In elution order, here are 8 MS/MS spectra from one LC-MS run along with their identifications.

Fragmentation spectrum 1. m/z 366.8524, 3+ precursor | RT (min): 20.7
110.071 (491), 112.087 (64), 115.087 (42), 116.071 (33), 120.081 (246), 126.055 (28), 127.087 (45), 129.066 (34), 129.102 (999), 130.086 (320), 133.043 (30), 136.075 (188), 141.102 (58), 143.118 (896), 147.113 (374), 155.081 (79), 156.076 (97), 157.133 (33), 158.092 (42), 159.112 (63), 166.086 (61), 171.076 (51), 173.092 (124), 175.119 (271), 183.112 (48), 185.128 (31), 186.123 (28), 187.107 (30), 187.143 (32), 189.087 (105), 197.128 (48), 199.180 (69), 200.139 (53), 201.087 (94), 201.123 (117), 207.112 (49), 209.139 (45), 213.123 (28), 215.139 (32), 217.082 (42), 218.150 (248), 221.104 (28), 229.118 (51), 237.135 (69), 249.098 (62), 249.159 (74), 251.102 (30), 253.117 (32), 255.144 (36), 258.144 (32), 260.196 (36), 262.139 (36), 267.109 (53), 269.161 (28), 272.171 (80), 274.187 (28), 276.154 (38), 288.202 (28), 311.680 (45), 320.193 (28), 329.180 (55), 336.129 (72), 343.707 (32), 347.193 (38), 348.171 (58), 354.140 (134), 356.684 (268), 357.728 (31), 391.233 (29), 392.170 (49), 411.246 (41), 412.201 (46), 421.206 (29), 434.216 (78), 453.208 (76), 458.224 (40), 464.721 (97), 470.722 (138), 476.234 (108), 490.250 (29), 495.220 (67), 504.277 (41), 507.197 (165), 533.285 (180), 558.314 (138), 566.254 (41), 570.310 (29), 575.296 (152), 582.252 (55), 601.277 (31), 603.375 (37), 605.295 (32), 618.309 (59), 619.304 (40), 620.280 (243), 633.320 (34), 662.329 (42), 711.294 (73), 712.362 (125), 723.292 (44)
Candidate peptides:
#1 (cam)-ISEHVEEAK, probability 85%
Calculated monoisotopic mass: 1097.5353 Da | Share of listed intensity explained: 49% | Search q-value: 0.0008 | Source protein: Syntaxin-3 (STX3, A0AAA9TUV7) | Observed mass: 1097.535 Da | Order not fixed by the main ion series: H4-V5
Assigned peaks: y1-H2O at 129.102, a1 at 143.118, imm H at 110.071, y1 at 147.113, y1-NH3 at 130.086, y6++ at 356.684, y2 at 218.150, int SEH at 354.140, y6 at 712.362, y2-NH3 at 201.123, y4 at 476.234, y8++ at 464.721, int SEHV at 453.208, int SEH-H2O at 336.129, int EHVE at 495.220, y6-NH3++ at 348.171, y3-H2O at 329.180, y2-H2O at 200.139, y7-H2O++ at 412.201, y4-H2O at 458.224, y3 at 347.193, b2 at 258.144, y7++ at 421.206

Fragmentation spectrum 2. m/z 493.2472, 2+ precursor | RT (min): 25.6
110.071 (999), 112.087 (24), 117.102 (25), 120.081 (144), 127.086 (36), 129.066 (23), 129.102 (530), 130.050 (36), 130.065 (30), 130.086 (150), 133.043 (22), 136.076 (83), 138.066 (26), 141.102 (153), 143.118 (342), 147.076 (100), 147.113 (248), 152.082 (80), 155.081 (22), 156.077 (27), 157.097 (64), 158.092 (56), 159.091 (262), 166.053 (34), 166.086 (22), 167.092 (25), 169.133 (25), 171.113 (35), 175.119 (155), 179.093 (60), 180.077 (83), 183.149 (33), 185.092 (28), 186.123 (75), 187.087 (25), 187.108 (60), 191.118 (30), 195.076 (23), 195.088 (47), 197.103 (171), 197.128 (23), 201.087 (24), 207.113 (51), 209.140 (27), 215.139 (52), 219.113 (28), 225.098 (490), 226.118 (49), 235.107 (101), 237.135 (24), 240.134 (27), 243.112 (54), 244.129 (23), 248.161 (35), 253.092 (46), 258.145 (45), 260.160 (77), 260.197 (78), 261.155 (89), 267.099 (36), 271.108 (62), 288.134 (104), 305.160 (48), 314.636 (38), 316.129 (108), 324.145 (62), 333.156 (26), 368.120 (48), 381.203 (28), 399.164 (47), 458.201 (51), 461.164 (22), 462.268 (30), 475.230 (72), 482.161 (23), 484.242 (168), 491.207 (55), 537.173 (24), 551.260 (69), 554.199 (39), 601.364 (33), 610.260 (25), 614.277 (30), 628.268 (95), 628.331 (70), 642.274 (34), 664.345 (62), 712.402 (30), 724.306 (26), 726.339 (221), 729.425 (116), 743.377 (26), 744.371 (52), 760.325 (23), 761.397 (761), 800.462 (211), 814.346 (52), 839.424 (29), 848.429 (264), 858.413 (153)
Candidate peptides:
#1 HSPLTSGMR, probability 99%
Calculated monoisotopic mass: 984.4811 Da | Share of listed intensity explained: 36% | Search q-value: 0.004 | Observed mass: 984.480 Da | Order not fixed by the main ion series: T5-M8
Assigned peaks: imm H at 110.071, y7 at 761.397, b2 at 225.098, y8 at 848.429, a2 at 197.103, p-H2O++ at 484.242, y1 at 175.119, y5 at 551.260, y6 at 664.345, y1-NH3 at 158.092, y7-NH3 at 744.371, y7++ at 381.203, imm R-NH3 at 112.087

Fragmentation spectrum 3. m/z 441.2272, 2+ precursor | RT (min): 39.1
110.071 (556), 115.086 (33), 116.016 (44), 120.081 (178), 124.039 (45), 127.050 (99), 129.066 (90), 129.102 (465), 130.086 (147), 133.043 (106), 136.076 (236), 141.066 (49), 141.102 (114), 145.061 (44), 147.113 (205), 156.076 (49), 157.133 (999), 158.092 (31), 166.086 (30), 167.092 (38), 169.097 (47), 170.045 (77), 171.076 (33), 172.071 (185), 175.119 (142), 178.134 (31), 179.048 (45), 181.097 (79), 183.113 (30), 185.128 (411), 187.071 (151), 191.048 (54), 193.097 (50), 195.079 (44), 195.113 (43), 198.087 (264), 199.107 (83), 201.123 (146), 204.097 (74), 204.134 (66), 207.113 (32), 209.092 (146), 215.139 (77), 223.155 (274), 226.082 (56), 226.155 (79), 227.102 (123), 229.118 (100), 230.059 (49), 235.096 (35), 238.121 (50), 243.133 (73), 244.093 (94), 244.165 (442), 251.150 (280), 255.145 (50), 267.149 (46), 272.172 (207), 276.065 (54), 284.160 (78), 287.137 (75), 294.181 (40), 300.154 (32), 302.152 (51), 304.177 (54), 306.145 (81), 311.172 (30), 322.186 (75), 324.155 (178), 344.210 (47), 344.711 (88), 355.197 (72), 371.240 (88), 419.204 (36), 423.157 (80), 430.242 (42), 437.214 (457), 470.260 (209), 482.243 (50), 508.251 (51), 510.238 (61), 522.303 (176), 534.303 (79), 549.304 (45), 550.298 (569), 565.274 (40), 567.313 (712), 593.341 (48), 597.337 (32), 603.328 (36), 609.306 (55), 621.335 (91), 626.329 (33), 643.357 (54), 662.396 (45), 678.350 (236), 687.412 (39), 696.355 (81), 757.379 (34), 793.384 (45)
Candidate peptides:
#1 HIADLAGNA, probability 98%
Calculated monoisotopic mass: 880.4403 Da | Share of listed intensity explained: 27% | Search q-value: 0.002 | Source protein: Alpha-enolase (ENO1, Q9XSJ4) | Observed mass: 880.440 Da | Order not fixed by the main ion series: H1-I2, N8-A9
Assigned peaks: b5 at 550.298, imm H at 110.071, b4 at 437.214, b2 at 251.150, a2 at 223.155, b7 at 678.350, a5 at 522.303, y2-NH3 at 187.071, y3-NH3 at 244.093, b6 at 621.335, b3 at 322.186, y2 at 204.097, b3-H2O at 304.177, a6 at 593.341, b6-H2O at 603.328, b4-H2O at 419.204, int IAD at 300.154, b6++ at 311.172

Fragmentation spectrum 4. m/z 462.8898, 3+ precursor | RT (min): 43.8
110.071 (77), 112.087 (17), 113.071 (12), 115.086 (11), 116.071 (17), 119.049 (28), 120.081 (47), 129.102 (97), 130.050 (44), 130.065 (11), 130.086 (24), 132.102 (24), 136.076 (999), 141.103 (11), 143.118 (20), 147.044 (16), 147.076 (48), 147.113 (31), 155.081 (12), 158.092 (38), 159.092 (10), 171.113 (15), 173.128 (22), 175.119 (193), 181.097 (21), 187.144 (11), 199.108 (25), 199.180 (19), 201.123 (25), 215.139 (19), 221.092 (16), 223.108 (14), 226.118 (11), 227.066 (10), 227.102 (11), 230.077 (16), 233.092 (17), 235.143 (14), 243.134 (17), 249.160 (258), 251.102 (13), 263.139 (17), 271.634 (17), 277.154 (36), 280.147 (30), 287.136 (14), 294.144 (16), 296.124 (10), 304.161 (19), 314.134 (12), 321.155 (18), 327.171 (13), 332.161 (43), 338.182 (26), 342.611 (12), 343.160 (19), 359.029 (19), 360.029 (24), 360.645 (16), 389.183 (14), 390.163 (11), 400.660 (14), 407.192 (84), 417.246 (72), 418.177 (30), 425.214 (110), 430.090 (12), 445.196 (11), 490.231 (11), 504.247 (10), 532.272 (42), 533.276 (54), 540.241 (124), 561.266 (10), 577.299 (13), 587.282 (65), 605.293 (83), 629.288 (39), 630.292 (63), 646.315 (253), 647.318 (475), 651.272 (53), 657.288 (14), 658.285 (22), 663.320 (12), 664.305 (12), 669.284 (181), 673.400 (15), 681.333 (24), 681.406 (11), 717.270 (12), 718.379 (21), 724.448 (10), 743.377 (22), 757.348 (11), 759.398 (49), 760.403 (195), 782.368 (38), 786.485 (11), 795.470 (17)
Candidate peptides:
#1 KYDPTIEDSYR, probability 99%
Calculated monoisotopic mass: 1385.6463 Da | Share of listed intensity explained: 46% | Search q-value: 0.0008 | Observed mass: 1385.648 Da | Order not fixed by the main ion series: K1-D3
Assigned peaks: imm Y at 136.076, y1 at 175.119, y5 at 669.284, y4 at 540.241, y3 at 425.214, b3 at 407.192, b5 at 605.293, b5-H2O at 587.282, y5-H2O at 651.272, y6 at 782.368, y1-NH3 at 158.092, y2 at 338.182, int PT at 199.108, b6 at 718.379, int PT-H2O at 181.097, int TI at 215.139, y2-NH3 at 321.155, int IE at 243.134, imm R-NH3 at 112.087, int SY-H2O at 233.092, b5-H2O++ at 294.144, int PT-CO at 171.113, b3-H2O at 389.183, int SY-CO at 223.108, int SY at 251.102, a5 at 577.299, int DPT at 314.134, b3-NH3 at 390.163, int IEDS at 445.196, int TI-CO at 187.144, b4 at 504.247, int DPT-H2O at 296.124

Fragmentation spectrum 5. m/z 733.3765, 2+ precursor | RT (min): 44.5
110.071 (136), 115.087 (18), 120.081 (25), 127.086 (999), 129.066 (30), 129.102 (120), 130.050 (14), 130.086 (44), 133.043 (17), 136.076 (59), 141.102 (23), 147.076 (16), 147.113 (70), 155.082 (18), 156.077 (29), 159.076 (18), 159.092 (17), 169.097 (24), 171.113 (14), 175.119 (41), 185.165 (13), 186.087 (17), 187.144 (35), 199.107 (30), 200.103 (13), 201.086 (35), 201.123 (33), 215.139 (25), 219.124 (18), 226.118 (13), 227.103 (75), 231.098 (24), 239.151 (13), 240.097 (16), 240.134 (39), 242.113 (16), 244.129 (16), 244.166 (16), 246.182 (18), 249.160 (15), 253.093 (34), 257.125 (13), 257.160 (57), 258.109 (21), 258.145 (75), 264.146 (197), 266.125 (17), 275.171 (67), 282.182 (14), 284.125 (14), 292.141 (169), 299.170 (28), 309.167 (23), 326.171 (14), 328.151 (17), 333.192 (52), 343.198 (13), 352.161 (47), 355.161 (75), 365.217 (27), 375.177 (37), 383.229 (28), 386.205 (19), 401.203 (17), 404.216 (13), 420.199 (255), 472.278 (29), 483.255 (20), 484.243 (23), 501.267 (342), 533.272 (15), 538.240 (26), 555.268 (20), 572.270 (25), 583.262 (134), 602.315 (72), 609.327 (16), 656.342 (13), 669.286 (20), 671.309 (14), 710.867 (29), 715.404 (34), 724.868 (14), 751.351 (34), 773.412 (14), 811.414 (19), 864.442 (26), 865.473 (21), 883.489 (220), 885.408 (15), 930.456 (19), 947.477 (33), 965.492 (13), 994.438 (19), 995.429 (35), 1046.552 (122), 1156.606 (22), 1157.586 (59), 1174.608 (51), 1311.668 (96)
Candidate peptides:
#1 (cam)-PHQYPALTPEQK, probability 85%
Calculated monoisotopic mass: 1464.7361 Da | Share of listed intensity explained: 79% | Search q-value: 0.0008 | Source protein: Fructose-bisphosphate aldolase (ALDOA, A0ABI0NJ70) | Observed mass: 1464.738 Da | Order not fixed by the main ion series: P5-A6
Assigned peaks: a1 at 127.086, y4 at 501.267, b3 at 420.199, y8 at 883.489, a2 at 264.146, b2 at 292.141, imm H at 110.071, b4 at 583.262, y9 at 1046.552, y1-H2O at 129.102, y11 at 1311.668, int PE at 227.103, y2-NH3 at 258.145, int PEQ at 355.161, y5 at 602.315, y1 at 147.113, y2 at 275.171, y10-NH3 at 1157.586, imm Y at 136.076, y2-H2O at 257.160, y10 at 1174.608, y1-NH3 at 130.086, int LT-CO at 187.144, b6 at 751.351, y6 at 715.404, b8-H2O at 947.477, int TP at 199.107, int PALT at 383.229, b7 at 864.442, int LT at 215.139, int PA at 169.097, int PA-CO at 141.102, y4-NH3 at 484.243, y10-H2O at 1156.606, y8-H2O at 865.473, int EQ at 258.109, a4 at 555.268, y4-H2O at 483.255, y3-H2O at 386.205, b1 at 155.082, int HQ at 266.125, int TPE at 328.151, int PALTPE at 609.327, int EQ-H2O at 240.097, p-NH3++ at 724.868, int PAL at 282.182, int TP-CO at 171.113, y11++ at 656.342, y3 at 404.216, b8 at 965.492

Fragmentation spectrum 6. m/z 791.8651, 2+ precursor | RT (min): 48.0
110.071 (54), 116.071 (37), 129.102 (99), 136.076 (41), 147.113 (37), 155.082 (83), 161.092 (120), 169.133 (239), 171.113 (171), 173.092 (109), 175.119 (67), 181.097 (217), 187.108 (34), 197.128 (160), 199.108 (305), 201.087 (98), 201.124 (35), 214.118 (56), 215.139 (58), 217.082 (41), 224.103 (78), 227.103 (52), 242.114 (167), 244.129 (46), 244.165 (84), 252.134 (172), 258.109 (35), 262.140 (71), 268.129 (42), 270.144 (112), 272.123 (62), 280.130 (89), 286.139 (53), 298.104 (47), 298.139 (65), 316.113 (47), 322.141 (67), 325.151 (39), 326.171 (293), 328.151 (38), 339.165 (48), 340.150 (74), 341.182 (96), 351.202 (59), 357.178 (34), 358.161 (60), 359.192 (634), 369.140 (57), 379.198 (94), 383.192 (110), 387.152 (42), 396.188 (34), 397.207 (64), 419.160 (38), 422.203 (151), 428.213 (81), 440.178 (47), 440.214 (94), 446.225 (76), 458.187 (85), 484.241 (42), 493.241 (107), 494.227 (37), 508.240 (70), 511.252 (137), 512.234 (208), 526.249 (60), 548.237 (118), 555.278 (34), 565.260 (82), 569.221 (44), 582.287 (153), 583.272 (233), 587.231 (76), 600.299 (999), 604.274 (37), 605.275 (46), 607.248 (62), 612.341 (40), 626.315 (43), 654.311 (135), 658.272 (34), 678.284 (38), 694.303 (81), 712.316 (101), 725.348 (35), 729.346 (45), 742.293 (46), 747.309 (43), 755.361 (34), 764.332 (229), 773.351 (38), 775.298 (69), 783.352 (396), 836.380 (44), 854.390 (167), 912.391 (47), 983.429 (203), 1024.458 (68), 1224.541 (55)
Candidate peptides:
#1 EAPVEGEAAEPGSPTAA, probability 99%
Calculated monoisotopic mass: 1581.7158 Da | Share of listed intensity explained: 71% | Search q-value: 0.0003 | Source protein: Myristoylated alanine-rich C-kinase substrate (MARCKS, P12624) | Observed mass: 1581.716 Da | Order not fixed by the main ion series: E1-A2, P11-G12
Assigned peaks: y7 at 600.299, y4 at 359.192, b8 at 783.352, int PT at 199.108, int PVE at 326.171, int PV-CO at 169.133, b6 at 583.272, int PT-H2O at 181.097, int PVEGE at 512.234, b10 at 983.429, int PT-CO at 171.113, b9 at 854.390, int PGS at 242.114, int PV at 197.128, y7-H2O at 582.287, int PGSPTA at 511.252, y2 at 161.092, a3 at 270.144, int PVEG at 383.192, a2 at 173.092, b7 at 712.316, b2 at 201.087, y4-H2O at 341.182, int PGSPT at 440.214, b4-H2O at 379.198, b3-H2O at 280.130, int PG at 155.082, b6-H2O at 565.260, b7-H2O at 694.303, y5-H2O at 428.213, int PGS-H2O at 224.103, y5 at 446.225, y3 at 262.140, b5-H2O at 508.240, b3 at 298.139, b4 at 397.207, int EAA at 272.123, b5 at 526.249, b13 at 1224.541, int VEG at 286.139, int EP at 227.103, int PGSP at 339.165, int EGE at 316.113, int EGE-H2O at 298.104, y3-H2O at 244.129, y8 at 729.346, b9-H2O at 836.380, int VEG-H2O at 268.129, int EGEA at 387.152, int GEA at 258.109, a8 at 755.361, int SPTA at 357.178, a6 at 555.278

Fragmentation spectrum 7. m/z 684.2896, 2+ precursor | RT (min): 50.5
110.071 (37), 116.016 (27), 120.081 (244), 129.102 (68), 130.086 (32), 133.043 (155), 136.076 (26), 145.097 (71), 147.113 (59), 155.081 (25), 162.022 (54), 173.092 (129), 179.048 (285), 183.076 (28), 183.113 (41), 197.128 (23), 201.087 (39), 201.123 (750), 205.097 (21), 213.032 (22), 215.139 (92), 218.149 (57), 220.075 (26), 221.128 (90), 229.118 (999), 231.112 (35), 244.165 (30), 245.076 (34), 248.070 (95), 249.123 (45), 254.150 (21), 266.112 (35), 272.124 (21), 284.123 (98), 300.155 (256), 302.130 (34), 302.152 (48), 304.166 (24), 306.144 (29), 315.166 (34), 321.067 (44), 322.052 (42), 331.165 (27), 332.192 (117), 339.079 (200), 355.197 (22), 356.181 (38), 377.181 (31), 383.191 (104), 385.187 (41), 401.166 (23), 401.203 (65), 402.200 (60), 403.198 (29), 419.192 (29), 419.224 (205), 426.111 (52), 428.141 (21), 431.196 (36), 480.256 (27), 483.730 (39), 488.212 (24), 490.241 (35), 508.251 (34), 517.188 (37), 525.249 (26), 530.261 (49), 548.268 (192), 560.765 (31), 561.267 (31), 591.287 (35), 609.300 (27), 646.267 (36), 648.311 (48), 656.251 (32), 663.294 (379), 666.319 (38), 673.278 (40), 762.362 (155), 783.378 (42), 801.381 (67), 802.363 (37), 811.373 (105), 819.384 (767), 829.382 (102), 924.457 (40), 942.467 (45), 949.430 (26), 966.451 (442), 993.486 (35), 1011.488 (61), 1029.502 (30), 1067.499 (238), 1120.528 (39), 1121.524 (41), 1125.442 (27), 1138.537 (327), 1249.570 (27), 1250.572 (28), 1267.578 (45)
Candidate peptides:
#1 ELAGHTGYLSC(cam)C(cam), probability 90%
Calculated monoisotopic mass: 1366.5646 Da | Share of listed intensity explained: 17% | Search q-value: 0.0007 | Source protein: Guanine nucleotide-binding protein G(I)/G(S)/G(T) subunit beta-1 (GNB1, P62871) | Observed mass: 1366.565 Da | Order not fixed by the main ion series: E1-L2, A3-H5
Assigned peaks: y1 at 179.048, y2 at 339.079, imm C(cam) at 133.043, b8-H2O at 811.373, b8 at 829.382, a2 at 215.139, b10-H2O at 1011.488, y3 at 426.111, b7-H2O at 648.311, b9 at 942.467, y2-H2O at 321.067, b9-H2O at 924.457, b7 at 666.319, imm H at 110.071, b6-H2O at 591.287, b5-H2O at 490.241, b5 at 508.251, b10 at 1029.502, b6 at 609.300, y10 at 1125.442, a5 at 480.256, imm Y at 136.076

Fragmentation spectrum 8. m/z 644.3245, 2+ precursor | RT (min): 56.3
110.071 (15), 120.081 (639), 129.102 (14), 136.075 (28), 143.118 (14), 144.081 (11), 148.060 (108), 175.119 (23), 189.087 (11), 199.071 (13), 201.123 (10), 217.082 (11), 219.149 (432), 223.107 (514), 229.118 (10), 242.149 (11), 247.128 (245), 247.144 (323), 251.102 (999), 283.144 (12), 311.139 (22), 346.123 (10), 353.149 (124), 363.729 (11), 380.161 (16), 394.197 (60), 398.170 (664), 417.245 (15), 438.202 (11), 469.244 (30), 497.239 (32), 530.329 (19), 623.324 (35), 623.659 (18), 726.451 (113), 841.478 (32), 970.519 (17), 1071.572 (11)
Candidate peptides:
#1 ESTEDPVIIER, probability 90%
Calculated monoisotopic mass: 1286.6354 Da | Share of listed intensity explained: 6% | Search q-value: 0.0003 | Source protein: Armadillo repeat containing 10 (ARMC10, A0ABI0NM64) | Observed mass: 1286.634 Da | Order not fixed by the main ion series: E1-S2, P6-V7, I9-E10
Assigned peaks: y6 at 726.451, y7 at 841.478, y1 at 175.119, y4 at 530.329, y8 at 970.519, y3 at 417.245, b2-H2O at 199.071, y9 at 1071.572, y6++ at 363.729, a2 at 189.087, b2 at 217.082

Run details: The sample analysed here came from Bos taurus. Sample conditions: material: rod outer segment membranes. The enzyme used for digestion was trypsin. The peptide ions were fragmented by HCD; the mass spectrometer was Orbitrap Exploris 480.